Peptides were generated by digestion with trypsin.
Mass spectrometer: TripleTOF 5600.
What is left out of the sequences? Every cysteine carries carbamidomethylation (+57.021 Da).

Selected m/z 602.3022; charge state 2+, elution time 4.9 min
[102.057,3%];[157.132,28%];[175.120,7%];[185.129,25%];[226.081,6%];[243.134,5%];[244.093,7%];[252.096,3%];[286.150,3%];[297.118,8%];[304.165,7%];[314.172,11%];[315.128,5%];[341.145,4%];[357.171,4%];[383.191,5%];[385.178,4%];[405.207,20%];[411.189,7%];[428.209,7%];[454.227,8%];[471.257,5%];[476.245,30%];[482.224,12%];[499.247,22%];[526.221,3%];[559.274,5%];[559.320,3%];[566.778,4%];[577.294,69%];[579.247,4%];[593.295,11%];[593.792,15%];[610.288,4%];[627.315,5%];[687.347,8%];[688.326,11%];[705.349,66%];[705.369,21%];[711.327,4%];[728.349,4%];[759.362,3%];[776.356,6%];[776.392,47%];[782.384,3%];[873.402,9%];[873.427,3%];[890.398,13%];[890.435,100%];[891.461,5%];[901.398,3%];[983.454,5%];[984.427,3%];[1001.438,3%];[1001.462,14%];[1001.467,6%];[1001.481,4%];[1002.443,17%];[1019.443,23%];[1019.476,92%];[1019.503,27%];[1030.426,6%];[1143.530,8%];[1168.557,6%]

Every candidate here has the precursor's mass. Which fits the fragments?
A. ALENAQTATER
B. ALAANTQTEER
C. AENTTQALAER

Candidate A, ALENAQTATER.

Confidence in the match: secure
Identified fragments:
| m/z | ion |
|---|---|
| 175.120 | y1 +R |
| 304.165 | y2 +E |
| 405.207 | y3 +T |
| 476.245 | y4 +A |
| 577.294 | y5 +T |
| 705.349 | y6 +Q |
| 776.392 | y7 +A |
| 890.435 | y8 +N |
| 1019.476 | y9 +E |
| 566.778 | y10 2+ +L |
| 185.129 | b2 +AL |
| 314.172 | b3 +E |
| 428.209 | b4 +N |
| 499.247 | b5 +A |
| 627.315 | b6 +Q |
| 728.349 | b7 +T |
| 286.150 | y2-H2O |
| 559.274 | y5-H2O |
| 687.347 | y6-H2O |
| 688.326 | y6-NH3 |
| 759.362 | y7-NH3 |
| 873.402 | y8-NH3 |
| 1001.467 | y9-H2O |
| 1002.443 | y9-NH3 |
| 411.189 | b4-NH3 |
| 482.224 | b5-NH3 |
| 610.288 | b6-NH3 |
| 711.327 | b7-NH3 |
| 157.132 | a2 |
| 471.257 | a5 |
| 593.295 | prec-H2O 2+ |
| 593.792 | prec-NH3 2+ |
| 226.081 | internal-EN-H2O |
| 243.134 | internal-LE |
| 244.093 | internal-EN |
| 297.118 | internal-ENA-H2O |
| 315.128 | internal-ENA |